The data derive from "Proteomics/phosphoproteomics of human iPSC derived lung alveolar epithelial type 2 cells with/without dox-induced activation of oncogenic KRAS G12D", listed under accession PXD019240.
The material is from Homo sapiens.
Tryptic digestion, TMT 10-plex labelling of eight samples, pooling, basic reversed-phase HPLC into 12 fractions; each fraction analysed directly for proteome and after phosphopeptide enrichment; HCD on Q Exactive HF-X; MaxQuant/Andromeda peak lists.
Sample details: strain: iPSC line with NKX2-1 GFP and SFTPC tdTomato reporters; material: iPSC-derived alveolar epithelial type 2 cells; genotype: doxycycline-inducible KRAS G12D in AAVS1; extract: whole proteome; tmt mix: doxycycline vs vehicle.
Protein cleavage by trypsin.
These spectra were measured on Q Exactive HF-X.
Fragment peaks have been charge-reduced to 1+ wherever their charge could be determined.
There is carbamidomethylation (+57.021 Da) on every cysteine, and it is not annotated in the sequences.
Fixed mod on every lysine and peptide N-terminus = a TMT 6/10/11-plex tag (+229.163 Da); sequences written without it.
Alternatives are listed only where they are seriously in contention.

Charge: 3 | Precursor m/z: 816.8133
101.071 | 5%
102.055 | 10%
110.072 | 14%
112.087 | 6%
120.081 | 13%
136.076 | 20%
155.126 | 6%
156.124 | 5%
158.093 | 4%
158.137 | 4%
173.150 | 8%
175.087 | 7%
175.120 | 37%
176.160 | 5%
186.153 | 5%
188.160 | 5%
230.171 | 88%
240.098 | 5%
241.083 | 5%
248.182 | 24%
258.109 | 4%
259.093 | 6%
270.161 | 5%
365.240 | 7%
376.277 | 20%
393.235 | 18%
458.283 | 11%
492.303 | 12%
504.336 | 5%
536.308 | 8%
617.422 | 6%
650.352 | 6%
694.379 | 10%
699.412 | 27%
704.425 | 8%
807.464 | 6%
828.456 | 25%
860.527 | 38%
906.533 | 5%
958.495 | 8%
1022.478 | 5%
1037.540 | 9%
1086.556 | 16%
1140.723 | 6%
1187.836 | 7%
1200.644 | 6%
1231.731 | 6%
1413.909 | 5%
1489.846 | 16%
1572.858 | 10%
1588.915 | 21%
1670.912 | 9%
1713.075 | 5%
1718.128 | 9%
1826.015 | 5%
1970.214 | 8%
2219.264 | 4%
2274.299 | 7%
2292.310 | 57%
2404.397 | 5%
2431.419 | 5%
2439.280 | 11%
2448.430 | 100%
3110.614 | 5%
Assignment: KGTDVPKWISIMTER
Estimated confidence: good
Other contenders: none in contention
Mods: only the fixed ones
Explained intensity: 39%
Bond coverage: 5 of 14
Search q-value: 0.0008
Observed mass: 2447.418 Da
Residues whose order the peaks leave open: K1-D4, P6-K7, W8-I9, S10-E14
Peak assignments: 175.120 -> y1; 1489.846 -> y10; 1588.915 -> y11; 860.527 -> b4; 1413.909 -> b7; 1713.075 -> b9; 158.093 -> y1-17; 2448.430 -> prec; 102.055 -> imm. E; 112.087 -> imm. R-17; 230.171 -> cleaved tag